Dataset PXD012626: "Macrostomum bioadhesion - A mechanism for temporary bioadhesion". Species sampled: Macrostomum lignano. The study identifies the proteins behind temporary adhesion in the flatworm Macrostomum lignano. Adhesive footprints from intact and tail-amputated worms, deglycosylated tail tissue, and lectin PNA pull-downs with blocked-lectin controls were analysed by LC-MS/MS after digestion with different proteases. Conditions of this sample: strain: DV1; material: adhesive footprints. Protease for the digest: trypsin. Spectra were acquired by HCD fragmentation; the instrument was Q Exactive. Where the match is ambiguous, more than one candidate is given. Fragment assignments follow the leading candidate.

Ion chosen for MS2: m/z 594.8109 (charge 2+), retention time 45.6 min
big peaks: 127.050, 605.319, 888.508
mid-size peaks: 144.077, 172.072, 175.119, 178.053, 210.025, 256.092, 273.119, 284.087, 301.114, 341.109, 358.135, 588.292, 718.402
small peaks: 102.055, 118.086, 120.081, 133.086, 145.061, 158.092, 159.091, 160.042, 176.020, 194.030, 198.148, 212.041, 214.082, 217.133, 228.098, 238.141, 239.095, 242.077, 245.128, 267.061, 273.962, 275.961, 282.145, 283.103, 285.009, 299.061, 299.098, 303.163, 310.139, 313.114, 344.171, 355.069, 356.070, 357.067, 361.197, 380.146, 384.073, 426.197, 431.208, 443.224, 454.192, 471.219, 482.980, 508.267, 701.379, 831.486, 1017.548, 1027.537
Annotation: y1 (175.12), y2 (361.20), y3 (508.27), y4 (605.32), y4 2+ (303.16), y5 (718.40), y6 (831.49), y7 (888.51), y8 (1017.55), b1 (172.07), b2 (301.11), b3 (358.14), b4 (471.22), y1-NH3 (158.09), y2-NH3 (344.17), y4-NH3 (588.29), y5-NH3 (701.38), b2-H2O (283.10), b2-NH3 (284.09), b3-NH3 (341.11), b4-NH3 (454.19), a1 (144.08), a2 (273.12), a4 (443.22), internal PF-CO (217.13), internal PF (245.13), internal PFW (431.21), E immonium (102.06), F immonium (120.08), W immonium (159.09)
Possible peptides:
  [Carbamidomethyl]-NEGLLPFWR, probability 70%
  anything else, probability 30%
Neutral mass: 1187.607 Da